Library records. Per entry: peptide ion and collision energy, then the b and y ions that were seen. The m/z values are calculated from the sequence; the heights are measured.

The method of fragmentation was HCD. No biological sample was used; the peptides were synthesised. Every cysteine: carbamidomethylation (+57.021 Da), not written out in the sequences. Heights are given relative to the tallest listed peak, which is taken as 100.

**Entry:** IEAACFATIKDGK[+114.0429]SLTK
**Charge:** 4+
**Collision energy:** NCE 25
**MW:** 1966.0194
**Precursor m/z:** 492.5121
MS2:
147.113(6) y1
243.134(23) b2
248.160(4) y2
314.171(5) b3
345.711(2) y5^2
361.245(2) y3
385.208(6) b4
402.235(12) y10^3
425.914(2) y11^3
448.277(3) y4
495.783(19) y8^2
528.280(8) y13^3
545.239(23) b5
551.959(5) y14^3
552.325(19) y9^2
575.638(9) y15^3
602.848(100) y10^2
618.652(2) y16^3
638.367(61) y11^2
692.307(17) b6
711.901(26) y12^2
747.436(4) y6
791.917(19) y13^2
827.435(7) y14^2
862.463(12) y7
990.558(6) y8
$$$$

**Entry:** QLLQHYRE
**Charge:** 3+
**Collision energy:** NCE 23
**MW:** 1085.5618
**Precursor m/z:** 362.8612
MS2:
148.060(1) y1
242.150(15) b2
302.646(31) y4^2
304.162(13) y2
366.675(20) y5^2
423.217(100) y6^2
467.225(45) y3
479.759(14) y7^2
604.284(62) y4
732.342(14) y5
$$$$

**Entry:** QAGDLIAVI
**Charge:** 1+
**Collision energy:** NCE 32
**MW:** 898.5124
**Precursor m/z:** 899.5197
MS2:
200.103(31) b2
372.151(80) b4
485.235(100) b5
598.320(24) b6
669.357(28) b7
$$$$

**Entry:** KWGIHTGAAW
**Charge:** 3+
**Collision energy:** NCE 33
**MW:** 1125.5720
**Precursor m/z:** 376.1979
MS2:
205.097(79) y1
276.134(9) y2
311.677(40) b5^2
315.182(6) b2
362.200(33) b6^2
372.203(2) b3
390.711(100) b7^2
426.230(54) b8^2
461.748(4) b9^2
485.287(17) b4
622.346(16) b5
780.415(4) b7
851.452(8) b8
$$$$

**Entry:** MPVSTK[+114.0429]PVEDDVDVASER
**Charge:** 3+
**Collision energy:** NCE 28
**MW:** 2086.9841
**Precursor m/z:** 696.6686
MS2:
175.119(6) y1
229.101(6) b2
304.162(3) y2
328.169(28) b3
391.194(15) y3
415.201(5) b4
428.223(1) b7^2
462.231(45) y4
477.758(8) b8^2
516.249(3) b5
542.279(7) b9^2
561.299(36) y5
599.792(5) b10^2
657.306(14) b11^2
665.810(19) y12^2
676.326(100) y6
706.840(3) b12^2
758.387(18) b6
764.353(7) b13^2
775.394(29) y7
786.879(11) y13^2
837.402(4) y14^2
855.439(2) b7
880.919(11) y15^2
890.421(23) y8
930.453(9) y16^2
954.508(8) b8
978.979(18) y17^2
1005.448(42) y9
1083.550(4) b9
1134.491(30) y10
1233.559(5) y11
1313.604(4) b11
1330.612(37) y12
$$$$

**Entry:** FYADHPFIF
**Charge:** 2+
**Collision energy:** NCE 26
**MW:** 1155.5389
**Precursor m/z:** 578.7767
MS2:
166.086(62) y1
279.170(15) y2
311.139(32) b2
382.176(4) b3
439.695(24) b7^2
496.237(11) b8^2
497.203(2) b4
505.243(2) y8^2
523.292(15) y4
634.262(15) b5
660.350(4) y5
731.315(5) b6
775.377(8) y6
846.414(100) y7
878.383(50) b7
991.467(69) b8
1009.478(28) y8
$$$$

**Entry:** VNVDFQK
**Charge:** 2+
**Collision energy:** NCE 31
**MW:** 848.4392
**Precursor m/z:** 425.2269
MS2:
147.113(100) y1
214.119(87) b2
275.171(29) y2
422.240(69) y3
537.267(76) y4
636.335(83) y5
750.378(99) y6
$$$$

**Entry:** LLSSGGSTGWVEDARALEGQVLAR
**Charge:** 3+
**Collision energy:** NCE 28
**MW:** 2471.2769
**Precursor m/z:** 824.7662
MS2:
175.119(2) y1
227.175(39) b2
314.207(10) b3
592.349(24) y11^2
643.389(5) y6
649.862(5) y12^2
714.384(9) y13^2
763.918(13) y14^2
772.431(2) y7
856.958(9) y15^2
885.468(24) y16^2
935.992(17) y17^2
979.508(10) y18^2
1008.019(18) y19^2
1036.530(32) y20^2
1080.046(30) y21^2
1123.562(100) y22^2
1180.104(5) y23^2
1183.691(2) y11
$$$$